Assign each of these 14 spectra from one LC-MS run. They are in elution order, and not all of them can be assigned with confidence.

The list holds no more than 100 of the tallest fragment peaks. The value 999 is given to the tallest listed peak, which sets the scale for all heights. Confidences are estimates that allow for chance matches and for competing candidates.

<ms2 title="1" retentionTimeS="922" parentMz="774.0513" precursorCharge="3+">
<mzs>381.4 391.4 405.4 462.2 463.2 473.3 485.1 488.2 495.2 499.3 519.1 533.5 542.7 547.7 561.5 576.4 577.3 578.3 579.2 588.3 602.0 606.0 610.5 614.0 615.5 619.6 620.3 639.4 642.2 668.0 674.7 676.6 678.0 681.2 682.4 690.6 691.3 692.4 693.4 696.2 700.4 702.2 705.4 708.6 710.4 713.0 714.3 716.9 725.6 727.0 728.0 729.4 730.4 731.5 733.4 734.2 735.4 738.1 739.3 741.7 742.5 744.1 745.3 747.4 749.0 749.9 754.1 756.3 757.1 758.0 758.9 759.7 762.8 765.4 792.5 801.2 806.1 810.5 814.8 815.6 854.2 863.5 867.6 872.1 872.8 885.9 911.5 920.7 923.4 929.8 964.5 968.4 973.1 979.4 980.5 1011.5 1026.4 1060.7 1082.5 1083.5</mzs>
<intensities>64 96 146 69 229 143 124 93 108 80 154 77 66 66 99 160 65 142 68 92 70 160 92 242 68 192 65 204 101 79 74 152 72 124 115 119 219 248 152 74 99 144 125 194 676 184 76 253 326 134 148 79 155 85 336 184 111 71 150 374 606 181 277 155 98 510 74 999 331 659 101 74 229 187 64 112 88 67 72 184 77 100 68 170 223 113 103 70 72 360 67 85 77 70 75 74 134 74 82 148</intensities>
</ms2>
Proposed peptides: {"(+229.16)-Q(+0.98)HGEQLGGGGSGGGGYNNSK(+229.16)": "low, 60%", "(+229.16)-QHGEQ(+0.98)LGGGGSGGGGYNNSK(+229.16)": "very low, 35%"}
Peak assignments (best match): y(15) 2+ = 756.3 | b(18) 2+ = 929.8 | y(11) 2+ = 614.0 | y(2) = 463.2 | y(4) = 691.3 | b(16) 2+ = 815.6 | b(10) 2+ or y(10)-H2O 2+ = 576.4 | b(14) 2+ = 705.4 | y(6) = 911.5 | y(7) = 968.4 | y(9) = 1082.5 | b(7) = 980.5 | b(6) = 923.4 | b(5) = 810.5

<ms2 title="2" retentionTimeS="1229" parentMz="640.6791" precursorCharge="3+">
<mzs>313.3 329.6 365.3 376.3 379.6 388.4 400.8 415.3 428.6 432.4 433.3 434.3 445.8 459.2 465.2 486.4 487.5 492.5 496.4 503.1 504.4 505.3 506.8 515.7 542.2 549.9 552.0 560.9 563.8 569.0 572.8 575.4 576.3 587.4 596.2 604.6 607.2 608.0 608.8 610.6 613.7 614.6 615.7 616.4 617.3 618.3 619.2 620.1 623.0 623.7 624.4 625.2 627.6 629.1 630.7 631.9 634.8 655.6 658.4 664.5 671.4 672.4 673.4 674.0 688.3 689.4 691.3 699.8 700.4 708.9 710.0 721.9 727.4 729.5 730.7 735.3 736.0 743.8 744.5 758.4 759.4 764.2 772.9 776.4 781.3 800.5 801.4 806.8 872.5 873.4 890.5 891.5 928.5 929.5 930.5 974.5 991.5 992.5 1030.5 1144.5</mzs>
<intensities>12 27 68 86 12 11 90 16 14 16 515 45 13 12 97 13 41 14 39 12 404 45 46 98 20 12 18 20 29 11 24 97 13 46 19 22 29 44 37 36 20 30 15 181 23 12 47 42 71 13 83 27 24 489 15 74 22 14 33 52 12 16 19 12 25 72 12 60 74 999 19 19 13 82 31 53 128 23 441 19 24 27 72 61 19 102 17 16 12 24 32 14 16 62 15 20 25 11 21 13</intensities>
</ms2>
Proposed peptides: {"(+229.16)-SAAQAAAQ(+0.98)TNSNAAGK(+229.16)": "very high, 98%"}
Mods: a TMT 6/10/11-plex tag on the N-terminus, deamidation on Q8 and a TMT 6/10/11-plex tag on K16 | Mass error: +2.1 ppm
Peak assignments: b(13) 2+ = 708.9 | y(2) = 433.3 | b(14) 2+ = 744.5 | y(3) = 504.4 | b(11) 2+ = 616.4 | b(7) = 800.5 | b(9) 2+ = 515.7 | y(4) = 575.4 | b(8) 2+ = 465.2 | b(7) 2+ = 400.8 | y(1) = 376.3 | b(6) = 729.5 | y(11) 2+ = 631.9 | y(5) = 689.4 | b(15) 2+ = 772.9 | b(8) = 929.5 | y(6) = 776.4 | b(4) = 587.4 | y(2) 13C = 434.3 | y(3) 13C = 505.3 | y(8) 2+ = 496.4 | b(5) = 658.4 | y(7) = 890.5 | y(8) = 991.5 | y(7)-NH3 = 873.4 | b(10) 2+ = 572.8 | y(6)-NH3 = 759.4 | b(9) = 1030.5 | b(7) 13C = 801.4 | b(8) 13C = 930.5 | y(7) 13C = 891.5 | y(4) 13C = 576.3 | y(8) 13C = 992.5

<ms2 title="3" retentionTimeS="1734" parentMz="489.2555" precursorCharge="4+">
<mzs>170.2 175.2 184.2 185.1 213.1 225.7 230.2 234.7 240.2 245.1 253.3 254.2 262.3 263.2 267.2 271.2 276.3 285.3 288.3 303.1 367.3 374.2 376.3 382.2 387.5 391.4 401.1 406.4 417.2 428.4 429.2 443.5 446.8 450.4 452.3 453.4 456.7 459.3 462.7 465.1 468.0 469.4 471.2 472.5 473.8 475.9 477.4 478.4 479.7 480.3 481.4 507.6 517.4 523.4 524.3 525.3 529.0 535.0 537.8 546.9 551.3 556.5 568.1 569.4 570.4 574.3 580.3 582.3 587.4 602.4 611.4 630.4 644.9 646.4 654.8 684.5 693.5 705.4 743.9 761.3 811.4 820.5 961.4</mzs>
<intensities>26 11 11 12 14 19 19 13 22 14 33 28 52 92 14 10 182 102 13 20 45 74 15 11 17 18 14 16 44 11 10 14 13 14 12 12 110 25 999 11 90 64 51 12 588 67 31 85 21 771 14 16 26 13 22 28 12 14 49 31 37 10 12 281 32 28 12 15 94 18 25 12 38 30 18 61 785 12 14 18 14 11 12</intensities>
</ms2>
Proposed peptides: {"(+229.16)-HTTPDSQFGTEHVLR": "very high, 99%"}
Mods: a TMT 6/10/11-plex tag on the N-terminus | Mass error: +1.1 ppm
Peak assignments: y(12) 3+ = 462.7 | y(12) 2+ = 693.5 | b(3) = 569.4 | b(3)-H2O 2+ = 276.3 | y(12)-H2O 3+ = 456.7 | b(3) 2+ = 285.3 | y(10) 2+ = 587.4 | b(2) = 468.0 | b(1) = 367.3 | y(11) 2+ = 644.9 | b(3)-H2O = 551.3 | b(3) 13C = 570.4 | y(4) = 524.3 | y(8) 2+ = 479.7

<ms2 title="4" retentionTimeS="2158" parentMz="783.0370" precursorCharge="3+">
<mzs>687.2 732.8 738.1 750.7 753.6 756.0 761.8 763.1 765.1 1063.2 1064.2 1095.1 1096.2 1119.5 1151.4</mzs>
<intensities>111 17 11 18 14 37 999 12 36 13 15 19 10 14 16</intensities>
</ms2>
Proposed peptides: no confident match

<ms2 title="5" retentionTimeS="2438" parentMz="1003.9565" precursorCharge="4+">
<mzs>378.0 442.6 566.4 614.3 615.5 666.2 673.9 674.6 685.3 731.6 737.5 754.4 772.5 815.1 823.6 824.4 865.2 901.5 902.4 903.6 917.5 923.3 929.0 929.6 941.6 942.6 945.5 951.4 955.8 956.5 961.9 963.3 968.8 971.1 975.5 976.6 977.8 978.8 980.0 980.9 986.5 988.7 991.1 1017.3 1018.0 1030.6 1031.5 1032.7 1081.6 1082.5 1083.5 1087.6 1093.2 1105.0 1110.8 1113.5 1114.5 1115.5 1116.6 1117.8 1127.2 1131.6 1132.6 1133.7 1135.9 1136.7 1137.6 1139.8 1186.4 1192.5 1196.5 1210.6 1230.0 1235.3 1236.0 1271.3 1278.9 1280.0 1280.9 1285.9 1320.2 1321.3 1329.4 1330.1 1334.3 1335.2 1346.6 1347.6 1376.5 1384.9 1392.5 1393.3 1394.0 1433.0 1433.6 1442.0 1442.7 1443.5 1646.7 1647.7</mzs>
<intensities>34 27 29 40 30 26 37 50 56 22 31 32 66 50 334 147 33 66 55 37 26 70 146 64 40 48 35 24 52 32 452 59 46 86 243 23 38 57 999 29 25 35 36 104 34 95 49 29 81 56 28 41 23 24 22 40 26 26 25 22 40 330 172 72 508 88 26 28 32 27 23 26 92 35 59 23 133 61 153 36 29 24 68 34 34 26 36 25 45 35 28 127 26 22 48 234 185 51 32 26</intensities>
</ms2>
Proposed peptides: none found

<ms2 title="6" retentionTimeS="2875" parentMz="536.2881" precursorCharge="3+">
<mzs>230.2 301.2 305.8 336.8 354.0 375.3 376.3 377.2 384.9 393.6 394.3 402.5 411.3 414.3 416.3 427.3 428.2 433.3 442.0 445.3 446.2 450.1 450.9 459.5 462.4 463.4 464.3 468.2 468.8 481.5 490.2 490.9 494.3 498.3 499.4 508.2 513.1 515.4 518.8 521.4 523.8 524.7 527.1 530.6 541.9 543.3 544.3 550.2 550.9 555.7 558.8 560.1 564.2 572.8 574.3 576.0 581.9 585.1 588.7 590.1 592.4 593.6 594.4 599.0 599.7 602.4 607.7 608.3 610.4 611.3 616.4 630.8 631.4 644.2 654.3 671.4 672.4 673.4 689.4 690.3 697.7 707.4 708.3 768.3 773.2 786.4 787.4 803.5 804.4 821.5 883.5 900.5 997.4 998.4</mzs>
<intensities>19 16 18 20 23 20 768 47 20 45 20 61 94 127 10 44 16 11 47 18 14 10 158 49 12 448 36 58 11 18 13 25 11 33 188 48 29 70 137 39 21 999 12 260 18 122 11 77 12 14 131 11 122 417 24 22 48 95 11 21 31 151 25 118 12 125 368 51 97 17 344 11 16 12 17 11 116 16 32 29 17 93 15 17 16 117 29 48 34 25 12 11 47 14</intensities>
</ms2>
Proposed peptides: {"(+229.16)-AIEENNN(-17.03)FSK(+229.16)": "low, 60%", "(+229.16)-ALEENNN(-17.03)FSK(+229.16)": "very low, 30%"}
Peak assignments (best match): y(1) = 376.3 | y(2) = 463.4 | b(8) 2+ = 572.8 | b(9) 2+ = 616.4 | prec-H2O 3+ = 530.6 | b(7) 2+ = 499.4 | b(6) 2+ = 450.9 | b(2) = 414.3 | b(3) = 543.3 | b(8)-H2O 2+ or b(8)-NH3 2+ = 564.2 | b(5) = 786.4 | b(4) = 672.4 | y(3) = 610.4 | y(5) 2+ = 411.3 | y(4) = 707.4 | a(3) = 515.4 | y(6) 2+ = 468.2 | b(7) = 997.4 | y(1) 13C = 377.2 | y(2) 13C = 464.3 | y(4)-H2O = 689.4 | y(3)-H2O = 592.4 | b(5) 13C = 787.4 | y(5) = 821.5 | y(3) 13C = 611.3 | b(4) 13C = 673.4 | y(4) 13C = 708.3 | b(7) 13C = 998.4 | b(3) 13C = 544.3

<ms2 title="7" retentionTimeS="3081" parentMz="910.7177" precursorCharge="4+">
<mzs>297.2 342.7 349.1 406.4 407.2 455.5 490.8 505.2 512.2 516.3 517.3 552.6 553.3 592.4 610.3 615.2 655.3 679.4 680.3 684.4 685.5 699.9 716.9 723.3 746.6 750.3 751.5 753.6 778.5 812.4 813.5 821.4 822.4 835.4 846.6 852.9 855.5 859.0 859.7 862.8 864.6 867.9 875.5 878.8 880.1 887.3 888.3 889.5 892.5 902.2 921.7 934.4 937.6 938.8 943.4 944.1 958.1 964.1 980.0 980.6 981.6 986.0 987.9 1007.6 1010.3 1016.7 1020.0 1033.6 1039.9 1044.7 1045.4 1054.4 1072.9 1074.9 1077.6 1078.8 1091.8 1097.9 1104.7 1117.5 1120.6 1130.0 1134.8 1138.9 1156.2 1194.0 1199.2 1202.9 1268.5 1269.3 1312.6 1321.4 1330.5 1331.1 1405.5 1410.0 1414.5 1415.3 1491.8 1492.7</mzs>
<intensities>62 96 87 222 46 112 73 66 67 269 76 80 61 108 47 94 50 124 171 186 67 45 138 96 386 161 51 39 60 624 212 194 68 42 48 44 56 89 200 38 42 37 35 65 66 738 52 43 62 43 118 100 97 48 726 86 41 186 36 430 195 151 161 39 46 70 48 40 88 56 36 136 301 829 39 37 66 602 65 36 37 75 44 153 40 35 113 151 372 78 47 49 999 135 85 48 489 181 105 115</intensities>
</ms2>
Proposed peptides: {"(+229.16)-TGQPAQPAPSAQQPPRPPASPDEPSVAASSVGSSR as its M+1 isotope": "high, 90%"}
Mods: a TMT 6/10/11-plex tag on the N-terminus
Peak assignments: y(27) 2+ = 1330.5 | y(22) 2+ = 1074.9 | y(27) 3+ = 887.3 | y(29) 3+ = 943.4 | b(6) = 812.4 | b(20) 2+ = 1097.9 | y(29) 2+ = 1414.5 | b(8) = 980.6 | b(13) 2+ = 746.6 | b(23) 2+ = 1268.5 | b(3) = 516.3 | b(6) 13C = 813.5 | b(8) 13C = 981.6 | y(9) = 821.4 | b(5) = 684.4 | y(8) = 750.3 | y(23) 2+ = 1138.9 | y(30) 3+ = 986.0 | y(24) 2+ = 1202.9 | y(22) 3+ = 716.9 | b(19) 2+ = 1054.4 | y(7) = 679.4 | b(16) 2+ = 921.7 | b(13) 13C = 1492.7 | y(6) = 592.4 | b(13) = 1491.8 | b(5) 2+ = 342.7 | y(15) 2+ = 723.3 | y(3) = 349.1 | b(3) 13C = 517.3 | y(9) 13C = 822.4 | b(5) 13C = 685.5 | y(5) = 505.2 | b(7)-NH3 = 892.5 | y(8) 13C = 751.5 | b(26) 2+ = 1410.0 | y(11) = 1007.6 | b(9) = 1077.6

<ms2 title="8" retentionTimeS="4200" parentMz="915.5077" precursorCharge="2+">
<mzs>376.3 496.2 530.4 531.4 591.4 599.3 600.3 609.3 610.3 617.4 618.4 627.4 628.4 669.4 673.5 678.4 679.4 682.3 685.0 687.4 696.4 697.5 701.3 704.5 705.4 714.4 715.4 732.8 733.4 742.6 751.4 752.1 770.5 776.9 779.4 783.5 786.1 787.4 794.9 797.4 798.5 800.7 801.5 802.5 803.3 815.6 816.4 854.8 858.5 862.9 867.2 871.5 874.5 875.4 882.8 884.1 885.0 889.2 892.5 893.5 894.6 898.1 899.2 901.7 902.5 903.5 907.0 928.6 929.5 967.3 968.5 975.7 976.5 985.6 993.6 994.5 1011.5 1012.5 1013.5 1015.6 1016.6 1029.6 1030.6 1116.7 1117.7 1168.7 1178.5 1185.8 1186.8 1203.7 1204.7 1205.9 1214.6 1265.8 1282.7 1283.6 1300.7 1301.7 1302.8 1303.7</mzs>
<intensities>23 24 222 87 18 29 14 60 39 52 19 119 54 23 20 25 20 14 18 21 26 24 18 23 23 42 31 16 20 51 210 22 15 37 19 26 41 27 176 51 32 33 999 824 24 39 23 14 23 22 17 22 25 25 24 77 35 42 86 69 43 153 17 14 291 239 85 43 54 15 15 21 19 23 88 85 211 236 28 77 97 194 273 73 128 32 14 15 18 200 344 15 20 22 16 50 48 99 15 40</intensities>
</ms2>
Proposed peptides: {"LESPTVSTLTPSSPGK(+229.16)": "very high, 99%"}
Mods: a TMT 6/10/11-plex tag on K16 | Mass error: +1.3 ppm
Peak assignments: y(6) = 801.5 | y(7) = 902.5 | y(3) = 530.4 | b(10)-H2O = 1011.5 | y(10) = 1203.7 | b(10) = 1029.6 | y(14) 2+ = 794.9 | b(6) = 627.4 | y(3) 13C = 531.4 | y(8) = 1015.6 | y(9) = 1116.7 | b(6)-H2O = 609.3 | b(6) 13C = 628.4 | y(4) = 617.4 | b(8)-H2O = 797.4 | b(13) = 1300.7 | b(9) = 928.6 | b(7) = 714.4 | b(8)-H2O 13C = 798.5 | a(8) = 787.4 | y(6)-H2O = 783.5 | b(7)-H2O = 696.4 | y(1) = 376.3 | y(5) = 704.5 | y(5)-NH3 = 687.4 | y(4) 13C = 618.4

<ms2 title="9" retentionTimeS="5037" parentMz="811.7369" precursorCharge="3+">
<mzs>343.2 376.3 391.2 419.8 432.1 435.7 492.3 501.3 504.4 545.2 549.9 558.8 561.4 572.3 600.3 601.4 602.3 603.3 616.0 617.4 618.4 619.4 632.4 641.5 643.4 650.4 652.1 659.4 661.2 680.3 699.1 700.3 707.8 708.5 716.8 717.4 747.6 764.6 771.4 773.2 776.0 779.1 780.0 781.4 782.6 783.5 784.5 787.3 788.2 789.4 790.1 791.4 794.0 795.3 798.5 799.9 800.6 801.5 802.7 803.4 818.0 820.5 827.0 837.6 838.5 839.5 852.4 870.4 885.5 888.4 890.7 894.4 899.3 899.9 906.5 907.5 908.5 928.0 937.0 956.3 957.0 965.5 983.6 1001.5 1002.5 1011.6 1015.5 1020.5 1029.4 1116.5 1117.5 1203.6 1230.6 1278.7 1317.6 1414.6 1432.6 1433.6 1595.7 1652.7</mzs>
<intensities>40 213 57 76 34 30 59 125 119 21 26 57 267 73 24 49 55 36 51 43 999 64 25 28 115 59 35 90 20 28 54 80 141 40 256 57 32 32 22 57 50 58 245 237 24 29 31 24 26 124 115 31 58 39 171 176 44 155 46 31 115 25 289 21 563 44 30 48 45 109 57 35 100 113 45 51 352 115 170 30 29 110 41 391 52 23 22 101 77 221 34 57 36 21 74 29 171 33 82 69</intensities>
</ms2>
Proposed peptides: {"(+229.16)-IGGDAGTSLN(+0.98)SNDYGYGGQK(+229.16)": "high, 90%"}
Mods: a TMT 6/10/11-plex tag on the N-terminus, deamidation on N10 and a TMT 6/10/11-plex tag on K20 | Mass error: +1.1 ppm
Peak assignments: y(4) = 618.4 | y(6) = 838.5 | y(7) or b(9) = 1001.5 | b(16) 2+ = 908.5 | b(15) 2+ = 827.0 | y(3) = 561.4 | y(11) 2+ or b(13) 2+ = 716.8 | y(5) = 781.4 | y(8) or b(10) = 1116.5 | y(1) = 376.3 | b(14) 2+ = 798.5 | y(11) or b(13) = 1432.6 | b(17) 2+ = 937.0 | b(7) = 801.5 | b(13)-H2O 2+ or y(11)-H2O 2+ = 707.8 | y(7) 2+ or b(9) 2+ = 501.3 | b(14)-H2O 2+ = 789.4 | y(2) = 504.4 | b(15)-H2O 2+ = 818.0 | b(17)-H2O 2+ = 928.0 | b(5) = 643.4 | b(18) 2+ = 965.5 | b(8) = 888.4 | b(19)-H2O 2+ = 1020.5 | b(16)-H2O 2+ = 899.3 | y(10) 2+ or b(12) 2+ = 659.4 | b(14) = 1595.7 | b(6) = 700.3 | b(4) = 572.3 | b(15) = 1652.7 | y(4) 13C = 619.4 | y(5) 2+ = 391.2 | b(11) = 1203.6 | b(11) 2+ = 602.3 | b(8)-H2O = 870.4 | y(6) 13C = 839.5 | b(1) = 343.2 | y(9) = 1230.6 | y(6)-H2O = 820.5 | y(4)-H2O = 600.3

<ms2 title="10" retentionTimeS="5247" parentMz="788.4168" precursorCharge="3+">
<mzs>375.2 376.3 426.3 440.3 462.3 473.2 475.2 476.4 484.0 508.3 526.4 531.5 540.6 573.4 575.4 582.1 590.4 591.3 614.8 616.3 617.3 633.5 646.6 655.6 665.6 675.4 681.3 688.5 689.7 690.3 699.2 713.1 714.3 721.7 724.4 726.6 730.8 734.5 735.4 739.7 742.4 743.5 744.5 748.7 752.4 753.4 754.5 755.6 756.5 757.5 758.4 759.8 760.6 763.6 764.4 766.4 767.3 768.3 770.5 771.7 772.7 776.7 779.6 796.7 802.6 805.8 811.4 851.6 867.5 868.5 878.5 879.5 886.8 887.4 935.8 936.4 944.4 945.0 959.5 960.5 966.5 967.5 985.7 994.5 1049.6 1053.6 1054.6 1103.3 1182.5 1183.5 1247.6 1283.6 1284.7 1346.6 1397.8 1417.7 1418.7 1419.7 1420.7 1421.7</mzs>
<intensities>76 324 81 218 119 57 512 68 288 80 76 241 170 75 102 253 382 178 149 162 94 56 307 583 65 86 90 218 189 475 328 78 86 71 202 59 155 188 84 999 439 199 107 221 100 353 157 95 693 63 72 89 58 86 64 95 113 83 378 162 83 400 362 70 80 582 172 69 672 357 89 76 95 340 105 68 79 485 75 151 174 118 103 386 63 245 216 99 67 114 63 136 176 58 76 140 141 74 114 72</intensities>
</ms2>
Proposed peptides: {"(+229.16)-MFPHHSITESVN(+0.98)YDVK(+229.16)": "high, 85%"}
Mods: a TMT 6/10/11-plex tag on the N-terminus, deamidation on N12 and a TMT 6/10/11-plex tag on K16 | Mass error: +10.7 ppm
Peak assignments: b(9) 2+ = 655.6 | b(12) 2+ = 805.8 | y(2) = 475.2 | b(14) 2+ = 945.0 | b(4) = 742.4 | b(15) 2+ = 994.5 | y(3) = 590.4 | y(5) = 868.5 | y(4) = 753.4 | b(13) 2+ = 887.4 | b(10) 2+ or y(10) 2+ = 699.2 | y(1) = 376.3 | b(9)-H2O 2+ = 646.6 | b(6) 2+ = 484.0 | b(11) 2+ = 748.7 | b(5) 2+ = 440.3 | y(7) = 1054.6 | b(4)-H2O = 724.4 | b(4) 13C = 743.5 | y(3) 13C = 591.3 | y(9) = 1284.7 | b(6) = 966.5 | y(12) 2+ = 811.4 | b(7) 2+ = 540.6 | y(4) 13C = 754.5 | y(6) = 967.5 | y(8) = 1183.5 | b(15)-H2O 2+ = 985.7 | b(13)-H2O 2+ = 878.5 | a(4) = 714.3 | y(12)-H2O 2+ = 802.6 | b(2) = 508.3 | y(10) = 1397.8 | y(3)-NH3 = 573.4 | y(2) 13C = 476.4

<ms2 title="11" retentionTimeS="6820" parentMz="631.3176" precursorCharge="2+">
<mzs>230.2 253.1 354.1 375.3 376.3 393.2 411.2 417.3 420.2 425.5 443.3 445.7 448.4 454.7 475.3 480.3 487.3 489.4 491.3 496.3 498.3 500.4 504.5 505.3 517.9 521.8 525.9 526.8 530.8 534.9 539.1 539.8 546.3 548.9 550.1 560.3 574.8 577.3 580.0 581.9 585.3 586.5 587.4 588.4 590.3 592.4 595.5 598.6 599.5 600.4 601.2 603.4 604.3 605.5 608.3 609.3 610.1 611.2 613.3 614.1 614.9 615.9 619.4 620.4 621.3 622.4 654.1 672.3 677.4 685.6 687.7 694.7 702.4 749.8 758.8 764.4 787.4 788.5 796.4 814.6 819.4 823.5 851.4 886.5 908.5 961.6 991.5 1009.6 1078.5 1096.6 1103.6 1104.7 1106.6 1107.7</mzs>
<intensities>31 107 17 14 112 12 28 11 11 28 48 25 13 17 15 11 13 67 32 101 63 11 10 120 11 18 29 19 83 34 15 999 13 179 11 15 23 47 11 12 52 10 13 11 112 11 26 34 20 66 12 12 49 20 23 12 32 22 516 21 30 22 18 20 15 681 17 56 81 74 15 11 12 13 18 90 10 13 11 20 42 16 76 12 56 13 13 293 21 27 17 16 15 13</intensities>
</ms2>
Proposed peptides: {"(+229.16)-NVFSSSGTSF": "very high, 99%"}
Mods: a TMT 6/10/11-plex tag on the N-terminus | Mass error: +1.4 ppm
Peak assignments: prec-H2O 2+ = 622.4 | b(8) = 1009.6 | b(3) = 590.3 | y(2) = 253.1 | b(5) = 764.4 | b(4) = 677.4 | b(6) = 851.4 | y(5) = 498.3 | y(7) = 672.3 | b(7) = 908.5 | y(6) = 585.3 | b(2) = 443.3 | y(8) = 819.4 | y(4) = 411.2 | b(9) = 1096.6 | b(9)-H2O = 1078.5 | y(6) 13C = 586.5

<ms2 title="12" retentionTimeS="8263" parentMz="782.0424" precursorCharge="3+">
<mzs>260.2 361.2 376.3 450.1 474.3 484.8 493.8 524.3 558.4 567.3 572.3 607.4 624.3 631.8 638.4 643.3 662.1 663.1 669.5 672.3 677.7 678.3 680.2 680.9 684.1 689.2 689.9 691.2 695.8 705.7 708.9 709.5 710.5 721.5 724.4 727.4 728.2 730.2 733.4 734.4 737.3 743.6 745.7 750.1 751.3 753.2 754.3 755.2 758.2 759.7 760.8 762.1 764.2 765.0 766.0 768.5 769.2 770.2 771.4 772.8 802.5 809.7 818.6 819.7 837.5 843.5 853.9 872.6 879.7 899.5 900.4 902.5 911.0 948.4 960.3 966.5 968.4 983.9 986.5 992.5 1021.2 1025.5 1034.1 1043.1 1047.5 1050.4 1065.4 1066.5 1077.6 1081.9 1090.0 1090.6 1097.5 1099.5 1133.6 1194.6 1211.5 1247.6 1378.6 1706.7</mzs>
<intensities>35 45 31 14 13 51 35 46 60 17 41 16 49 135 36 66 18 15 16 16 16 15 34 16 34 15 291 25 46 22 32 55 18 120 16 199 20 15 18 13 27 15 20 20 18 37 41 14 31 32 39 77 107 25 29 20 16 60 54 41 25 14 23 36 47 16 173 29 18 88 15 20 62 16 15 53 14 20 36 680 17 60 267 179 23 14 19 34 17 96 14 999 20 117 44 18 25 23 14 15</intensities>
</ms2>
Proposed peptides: {"(+229.16)-DNLAQQSFNMEQANYTIQ": "high, 90%"}
Mods: a TMT 6/10/11-plex tag on the N-terminus | Mass error: +2.1 ppm
Peak assignments: b(17)-H2O 2+ = 1090.6 | b(15) 2+ = 992.5 | b(10) 2+ = 689.9 | b(16)-H2O 2+ = 1034.1 | b(16) 2+ = 1043.1 | b(13) 2+ = 853.9 | b(17) 2+ = 1099.5 | b(6) = 899.5 | b(4) = 643.3 | b(14) 2+ = 911.0 | y(6) = 709.5 | y(8) = 966.5 | b(9) 2+ = 624.3 | y(7) = 837.5 | y(4) = 524.3 | y(3) = 361.2 | b(8) = 1133.6 | b(3) = 572.3 | y(5) = 638.4 | b(7) = 986.5 | y(2) = 260.2 | y(10) = 1211.5 | b(9) = 1247.6 | b(12) 2+ = 818.6 | y(6) 13C = 710.5 | b(6) 13C = 900.4

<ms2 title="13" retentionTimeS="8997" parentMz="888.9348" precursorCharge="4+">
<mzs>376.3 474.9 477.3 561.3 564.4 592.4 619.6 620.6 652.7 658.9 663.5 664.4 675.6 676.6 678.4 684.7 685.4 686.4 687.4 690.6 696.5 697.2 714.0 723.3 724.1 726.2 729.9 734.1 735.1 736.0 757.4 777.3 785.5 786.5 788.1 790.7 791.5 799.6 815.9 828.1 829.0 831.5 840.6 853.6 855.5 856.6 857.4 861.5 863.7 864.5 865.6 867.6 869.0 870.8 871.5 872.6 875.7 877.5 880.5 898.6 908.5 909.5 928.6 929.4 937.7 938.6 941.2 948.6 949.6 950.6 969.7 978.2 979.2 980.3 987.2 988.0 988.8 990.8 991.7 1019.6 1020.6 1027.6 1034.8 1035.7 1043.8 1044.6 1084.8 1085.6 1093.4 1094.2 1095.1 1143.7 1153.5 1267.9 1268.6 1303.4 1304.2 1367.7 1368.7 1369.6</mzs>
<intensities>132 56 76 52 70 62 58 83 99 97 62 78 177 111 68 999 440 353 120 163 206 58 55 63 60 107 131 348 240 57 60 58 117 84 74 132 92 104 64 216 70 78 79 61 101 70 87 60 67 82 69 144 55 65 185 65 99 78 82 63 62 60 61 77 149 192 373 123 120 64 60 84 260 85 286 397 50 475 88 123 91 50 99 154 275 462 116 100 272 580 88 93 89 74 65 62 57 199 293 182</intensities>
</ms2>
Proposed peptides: {"(+229.16)-VSGSSDSVATM(+15.99)NSEEFVLVPQYADDNSTK(+229.16) as its M+1 isotope": "high, 95%"}
Mods: a TMT 6/10/11-plex tag on the N-terminus, oxidation on M11 and a TMT 6/10/11-plex tag on K29
Peak assignments: y(10) 2+ = 684.7 | y(11) 2+ = 734.1 | b(17) 2+ = 987.2 | b(18) 2+ = 1043.8 | b(19) 2+ = 1093.4 | y(10) = 1367.7 | b(16) 2+ = 937.7 | y(1) = 376.3 | b(9) = 1019.6 | b(8) = 948.6 | b(14) 2+ = 799.6 | b(9) 13C = 1020.6 | y(15) 2+ or b(17)-H2O 2+ = 978.2 | b(7)-H2O = 831.5 | y(2) = 477.3 | y(3) = 564.4 | y(4) = 678.4 | y(6) = 908.5

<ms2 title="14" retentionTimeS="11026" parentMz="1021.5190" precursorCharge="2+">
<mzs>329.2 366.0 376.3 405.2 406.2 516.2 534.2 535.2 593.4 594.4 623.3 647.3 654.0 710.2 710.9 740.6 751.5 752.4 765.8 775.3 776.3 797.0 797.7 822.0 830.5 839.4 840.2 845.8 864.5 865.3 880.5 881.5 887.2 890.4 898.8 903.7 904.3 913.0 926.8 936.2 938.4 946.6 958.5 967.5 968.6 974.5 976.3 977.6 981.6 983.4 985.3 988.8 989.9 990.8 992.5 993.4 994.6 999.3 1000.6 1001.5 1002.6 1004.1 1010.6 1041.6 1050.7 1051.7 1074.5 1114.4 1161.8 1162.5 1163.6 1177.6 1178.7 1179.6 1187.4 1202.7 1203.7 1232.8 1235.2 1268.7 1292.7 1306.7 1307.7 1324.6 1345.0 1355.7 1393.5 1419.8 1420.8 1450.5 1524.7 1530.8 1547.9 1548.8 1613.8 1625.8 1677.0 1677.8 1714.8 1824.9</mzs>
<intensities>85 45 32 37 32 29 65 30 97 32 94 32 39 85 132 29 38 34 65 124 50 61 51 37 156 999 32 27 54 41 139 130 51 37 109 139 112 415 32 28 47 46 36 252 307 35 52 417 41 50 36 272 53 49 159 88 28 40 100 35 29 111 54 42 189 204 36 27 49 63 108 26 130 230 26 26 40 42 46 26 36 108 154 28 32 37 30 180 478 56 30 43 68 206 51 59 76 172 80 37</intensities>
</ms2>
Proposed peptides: {"(+229.16)-VTYGTEGLQQLQEFEA": "high, 90%"}
Mods: a TMT 6/10/11-plex tag on the N-terminus | Mass error: +1.3 ppm
Peak assignments: b(8) = 1050.7 | b(11) = 1419.8 | y(8) = 992.5 | b(6) = 880.5 | b(9) = 1178.7 | b(10) = 1306.7 | b(3) = 593.4 | y(5) = 623.3 | y(8) 13C = 993.4 | b(1) = 329.2 | b(13) = 1677.0 | b(12) = 1547.9 | y(10) = 1162.5 | y(7) = 864.5 | b(12)-NH3 = 1530.8 | b(5) = 751.5 | y(8)-H2O = 974.5 | b(3) 13C = 594.4

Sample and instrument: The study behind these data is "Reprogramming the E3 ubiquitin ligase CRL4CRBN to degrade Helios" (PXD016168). The sample was obtained from Homo sapiens. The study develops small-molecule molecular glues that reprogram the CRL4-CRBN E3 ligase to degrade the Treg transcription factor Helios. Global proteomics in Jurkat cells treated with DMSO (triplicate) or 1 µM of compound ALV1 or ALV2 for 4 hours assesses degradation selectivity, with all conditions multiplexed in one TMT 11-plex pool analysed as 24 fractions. Sample conditions: run type: fraction series; strain: Jurkat; material: cells; health: T-cell acute lymphoblastic leukemia cell line; time: 4 hours; tmt channels: vehicle (DMSO) x3, ALV1 1 µM, ALV2 1 µM; fraction: 7. Protein digestion was performed with trypsin. The mass spectrometer used was Orbitrap Fusion Lumos, with CID as the fragmentation method. The fragment scans are low resolution (about ±0.5 m/z).